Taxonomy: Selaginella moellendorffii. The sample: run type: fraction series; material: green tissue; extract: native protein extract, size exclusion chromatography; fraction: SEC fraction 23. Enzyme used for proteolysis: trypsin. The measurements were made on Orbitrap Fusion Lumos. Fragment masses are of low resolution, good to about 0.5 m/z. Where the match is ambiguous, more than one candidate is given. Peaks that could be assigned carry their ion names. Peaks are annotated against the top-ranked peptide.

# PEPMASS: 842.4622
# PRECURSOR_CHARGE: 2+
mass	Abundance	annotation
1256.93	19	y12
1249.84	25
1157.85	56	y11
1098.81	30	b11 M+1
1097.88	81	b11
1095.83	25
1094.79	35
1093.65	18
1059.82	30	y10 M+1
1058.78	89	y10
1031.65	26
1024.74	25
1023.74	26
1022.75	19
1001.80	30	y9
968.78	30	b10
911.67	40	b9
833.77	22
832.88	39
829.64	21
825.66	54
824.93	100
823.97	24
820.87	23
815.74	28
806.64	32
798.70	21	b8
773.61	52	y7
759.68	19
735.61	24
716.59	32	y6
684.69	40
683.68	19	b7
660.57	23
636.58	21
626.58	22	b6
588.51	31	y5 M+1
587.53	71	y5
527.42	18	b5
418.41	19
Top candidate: SVQIVVGDLGEPETLK
Reliability: confident, 99%
PTMs: none
Molecular formula: C74H126N18O26
Calculated monoisotopic mass: 1682.9091 Da
Mass error: +0.5 ppm
Bonds covered: 8 of 15
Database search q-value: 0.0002
Observed mass: 1682.910 Da
Stretches of unproven order: S1-I4, P12-K16